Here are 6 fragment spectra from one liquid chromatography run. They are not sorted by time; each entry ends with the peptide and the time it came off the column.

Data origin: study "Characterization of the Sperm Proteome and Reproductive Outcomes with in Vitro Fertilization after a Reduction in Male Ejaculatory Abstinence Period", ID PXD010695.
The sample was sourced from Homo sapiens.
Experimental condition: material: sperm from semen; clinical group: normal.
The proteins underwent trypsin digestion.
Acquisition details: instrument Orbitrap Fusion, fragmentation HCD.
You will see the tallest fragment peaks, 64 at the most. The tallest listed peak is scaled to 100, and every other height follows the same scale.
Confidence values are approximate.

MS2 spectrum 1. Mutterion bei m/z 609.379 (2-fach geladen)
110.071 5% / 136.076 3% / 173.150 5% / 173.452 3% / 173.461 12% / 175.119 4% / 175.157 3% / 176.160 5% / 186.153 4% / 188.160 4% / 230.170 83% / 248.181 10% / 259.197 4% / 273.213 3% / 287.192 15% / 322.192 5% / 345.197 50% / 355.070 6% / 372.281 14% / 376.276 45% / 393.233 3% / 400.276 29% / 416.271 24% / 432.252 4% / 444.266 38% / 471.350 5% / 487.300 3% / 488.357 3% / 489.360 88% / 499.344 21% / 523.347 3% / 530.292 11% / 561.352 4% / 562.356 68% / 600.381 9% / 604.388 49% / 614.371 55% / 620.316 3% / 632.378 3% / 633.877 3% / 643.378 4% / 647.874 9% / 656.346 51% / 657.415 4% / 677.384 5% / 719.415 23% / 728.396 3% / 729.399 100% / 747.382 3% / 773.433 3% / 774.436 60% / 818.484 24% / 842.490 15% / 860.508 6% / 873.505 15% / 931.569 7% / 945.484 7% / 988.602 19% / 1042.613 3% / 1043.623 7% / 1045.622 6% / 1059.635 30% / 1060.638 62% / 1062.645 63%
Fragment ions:
y1 376.276
y2 489.360
y3 604.388
y4 719.415
y5 818.484
y6 931.569
b1 287.192
b2 400.276
b3 499.344
b4 614.371
b5 729.399
b6 842.490
a1 259.197
a2 372.281
a3 471.350
whole tag 230.170
What it could be:
- (+229.16)-GLVDDIK(+229.16)	0.99
Eluted at 22.9 min

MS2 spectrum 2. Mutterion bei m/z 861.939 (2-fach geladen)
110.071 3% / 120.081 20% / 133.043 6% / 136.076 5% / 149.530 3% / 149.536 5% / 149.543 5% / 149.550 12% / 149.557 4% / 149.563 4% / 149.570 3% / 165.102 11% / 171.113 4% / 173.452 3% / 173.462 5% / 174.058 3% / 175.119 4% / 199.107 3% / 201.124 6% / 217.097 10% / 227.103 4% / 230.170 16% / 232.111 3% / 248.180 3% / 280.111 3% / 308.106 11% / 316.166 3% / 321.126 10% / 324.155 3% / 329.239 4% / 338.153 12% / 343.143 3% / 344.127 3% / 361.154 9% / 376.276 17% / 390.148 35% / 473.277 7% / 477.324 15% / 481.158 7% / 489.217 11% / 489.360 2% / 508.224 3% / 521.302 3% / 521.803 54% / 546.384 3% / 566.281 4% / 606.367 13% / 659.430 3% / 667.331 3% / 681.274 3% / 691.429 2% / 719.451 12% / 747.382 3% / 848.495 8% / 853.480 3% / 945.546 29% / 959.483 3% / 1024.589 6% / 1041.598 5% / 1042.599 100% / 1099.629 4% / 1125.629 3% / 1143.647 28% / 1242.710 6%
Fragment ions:
y1 376.276
y2 477.324
y3 606.367
y4 719.451
y5 848.495
y6 945.546
y6^2+ 473.277
y7 1042.599
y7^2+ 521.803
y8 1143.647
y9 1242.710
b1 174.058
b2 321.126
b3 481.158
b5 681.274
y7-H2O 1024.589
y8-H2O 1125.629
int. TP-CO 171.113
int. TP 199.107
int. VT 201.124
int. PE 227.103
int. FC(+57.02)-CO 280.111
int. FC(+57.02) 308.106
int. PPE 324.155
int. C(+57.02)VT-H2O 343.143
int. C(+57.02)VT 361.154
int. FC(+57.02)VT 508.224
int. PPELE 566.281
int. PPELET 667.331
imm(F) 120.081
imm(C(cam)) 133.043
whole tag 230.170
What it could be:
- (+42.01)-MFC(+57.02)VTPPELETK(+229.16)	0.99
Eluted at 34.0 min

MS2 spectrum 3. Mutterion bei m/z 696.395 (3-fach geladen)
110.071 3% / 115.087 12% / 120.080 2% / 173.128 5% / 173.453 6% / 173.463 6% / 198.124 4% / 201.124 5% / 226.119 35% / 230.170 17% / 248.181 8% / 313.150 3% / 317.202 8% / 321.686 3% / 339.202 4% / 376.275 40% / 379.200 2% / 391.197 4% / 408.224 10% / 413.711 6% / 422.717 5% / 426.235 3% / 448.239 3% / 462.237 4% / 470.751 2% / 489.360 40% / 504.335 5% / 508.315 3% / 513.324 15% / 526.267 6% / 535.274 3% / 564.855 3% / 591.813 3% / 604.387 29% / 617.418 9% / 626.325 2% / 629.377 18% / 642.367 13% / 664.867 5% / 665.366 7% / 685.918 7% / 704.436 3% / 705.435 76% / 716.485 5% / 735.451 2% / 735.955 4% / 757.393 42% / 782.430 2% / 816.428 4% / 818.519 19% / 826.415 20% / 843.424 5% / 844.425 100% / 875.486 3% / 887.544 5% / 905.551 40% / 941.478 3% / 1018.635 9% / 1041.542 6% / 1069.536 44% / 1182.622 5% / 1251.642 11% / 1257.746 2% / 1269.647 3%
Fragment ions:
y1 376.275
y2 489.360
y3 604.387
y4 705.435
y5 818.519
y6 905.551
y7 1018.635
b1 317.202
b3 513.324
b4 642.367
b5 757.393
b6 844.425
b7 941.478
b8 1069.536
b9 1182.622
b10 1269.647
y6-H2O 887.544
b6-H2O 826.415
b10-H2O 1251.642
a6 816.428
a8 1041.542
int. IS-CO 173.128
int. PQ-CO 198.124
int. IS 201.124
int. PQ 226.119
int. SPQ 313.150
int. PQI 339.202
int. SPQI 426.235
whole tag 230.170
What it could be:
- (+229.16)-SPVEDSPQISITDIK(+229.16)	0.99
Eluted at 27.2 min

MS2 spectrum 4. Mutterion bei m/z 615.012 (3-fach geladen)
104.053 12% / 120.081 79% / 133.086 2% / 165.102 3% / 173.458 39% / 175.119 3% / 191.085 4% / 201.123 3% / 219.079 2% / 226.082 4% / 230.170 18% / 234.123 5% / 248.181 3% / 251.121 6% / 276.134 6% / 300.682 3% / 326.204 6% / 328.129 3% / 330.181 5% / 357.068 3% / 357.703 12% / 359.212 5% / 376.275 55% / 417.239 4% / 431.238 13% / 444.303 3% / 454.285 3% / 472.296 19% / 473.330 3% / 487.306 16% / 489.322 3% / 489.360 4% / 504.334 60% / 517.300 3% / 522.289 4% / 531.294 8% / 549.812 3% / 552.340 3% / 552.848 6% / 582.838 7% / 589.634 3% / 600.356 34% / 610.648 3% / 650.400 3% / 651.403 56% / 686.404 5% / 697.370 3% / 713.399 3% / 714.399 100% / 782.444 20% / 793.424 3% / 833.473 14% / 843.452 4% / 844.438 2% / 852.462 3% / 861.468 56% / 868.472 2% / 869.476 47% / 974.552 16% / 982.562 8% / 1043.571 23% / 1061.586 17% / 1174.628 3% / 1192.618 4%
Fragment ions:
y1 376.275
y2 504.334
y3 651.403
y3^2+ 326.204
y4 782.444
y5 869.476
y6 982.562
b1 359.212
b2 472.296
b3 600.356
b4 714.399
b5 861.468
b6 974.552
b7 1061.586
b8 1192.618
y2-NH3 487.306
b2-H2O 454.285
b4-NH3 697.370
b5-H2O 843.452
b5-NH3 844.438
b7-H2O 1043.571
a2 444.303
a4 686.404
a5 833.473
int. SM-CO 191.085
int. LS 201.123
int. SM 219.079
int. FQ 276.134
imm(M) 104.053
imm(F) 120.081
whole tag 230.170
What it could be:
- (+229.16)-ELQNFLSMFQK(+229.16)	0.99
Eluted at 36.3 min

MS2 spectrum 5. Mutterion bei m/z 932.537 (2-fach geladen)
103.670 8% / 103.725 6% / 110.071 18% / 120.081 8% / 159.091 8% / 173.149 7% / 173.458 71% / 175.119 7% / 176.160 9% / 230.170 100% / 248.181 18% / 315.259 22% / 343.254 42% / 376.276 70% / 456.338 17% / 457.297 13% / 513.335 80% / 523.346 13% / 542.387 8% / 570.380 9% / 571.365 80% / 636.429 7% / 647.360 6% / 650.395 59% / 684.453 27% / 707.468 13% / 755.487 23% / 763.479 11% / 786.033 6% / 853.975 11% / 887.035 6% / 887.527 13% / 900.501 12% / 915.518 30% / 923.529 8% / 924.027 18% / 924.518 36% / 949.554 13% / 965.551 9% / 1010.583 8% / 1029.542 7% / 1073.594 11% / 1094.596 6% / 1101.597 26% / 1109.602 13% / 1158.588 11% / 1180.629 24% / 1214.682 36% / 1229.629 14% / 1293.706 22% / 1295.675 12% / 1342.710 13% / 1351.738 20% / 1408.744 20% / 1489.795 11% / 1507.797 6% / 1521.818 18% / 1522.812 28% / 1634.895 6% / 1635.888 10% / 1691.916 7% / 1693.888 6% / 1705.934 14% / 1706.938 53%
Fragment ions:
y1 376.276
y2 513.335
y3 650.395
y4 763.479
y5 949.554
y7 1180.629
y8 1293.706
y8^2+ 647.360
y9 1408.744
y10 1521.818
b1 343.254
b2 456.338
b3 571.365
b4 684.453
b5 755.487
b6 915.518
b7 1101.597
b8 1214.682
b9 1351.738
a1 315.259
a6 887.527
parent-H2O^2+ 923.529
parent-NH3^2+ 924.027
imm(H) 110.071
imm(W) 159.091
whole tag 230.170
y10 isotope 1522.812
What it could be:
- (+229.16)-LLDIAC(+57.02)WIHHK(+229.16)	0.99
Likely interfering peptide: (+229.16)-INLNSEEEALFK(+229.16) (2+, m/z 933.02): b2 457.297, y2 523.346, b3 570.380, y3 636.429, y4 707.468, b6 900.501, y6 965.551, b7 1029.542, y7 1094.596, b8 1158.588, b9 1229.629, y9 1295.675, b10 1342.710
Eluted at 32.0 min

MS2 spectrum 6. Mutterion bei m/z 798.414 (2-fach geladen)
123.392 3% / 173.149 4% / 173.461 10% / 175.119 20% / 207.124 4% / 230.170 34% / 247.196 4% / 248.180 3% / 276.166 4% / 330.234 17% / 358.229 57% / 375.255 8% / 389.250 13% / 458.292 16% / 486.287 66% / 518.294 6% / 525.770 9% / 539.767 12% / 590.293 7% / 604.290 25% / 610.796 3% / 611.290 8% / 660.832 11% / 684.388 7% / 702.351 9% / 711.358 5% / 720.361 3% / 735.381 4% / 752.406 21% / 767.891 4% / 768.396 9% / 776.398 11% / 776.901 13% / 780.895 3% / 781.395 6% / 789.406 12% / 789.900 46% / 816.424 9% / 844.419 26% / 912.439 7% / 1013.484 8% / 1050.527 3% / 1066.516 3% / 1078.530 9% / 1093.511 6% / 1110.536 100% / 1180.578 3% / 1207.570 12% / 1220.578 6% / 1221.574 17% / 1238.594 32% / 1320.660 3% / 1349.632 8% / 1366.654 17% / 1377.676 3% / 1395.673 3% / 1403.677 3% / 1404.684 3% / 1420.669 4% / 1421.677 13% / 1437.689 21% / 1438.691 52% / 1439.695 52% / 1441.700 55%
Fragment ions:
y1 175.119
y2 276.166
y3 389.250
y4 518.294
y6 752.406
y7 912.439
y8 1013.484
y9 1110.536
y10 1238.594
b1 358.229
b2 486.287
b4 684.388
b5 844.419
b7 1078.530
b7^2+ 539.767
b8 1207.570
b8^2+ 604.290
b9 1320.660
b9^2+ 660.832
b10^2+ 711.358
y6-NH3 735.381
y9-NH3 1093.511
y10-H2O 1220.578
y10-NH3 1221.574
y10-H2O^2+ 610.796
y10-NH3^2+ 611.290
b10-NH3 1404.684
b10-H2O^2+ 702.351
a1 330.234
a2 458.292
a5 816.424
parent-H2O^2+ 789.406
parent-NH3^2+ 789.900
whole tag 230.170
What it could be:
- (+229.16)-QQPTC(+57.02)PHELTR	0.99
Eluted at 11.7 min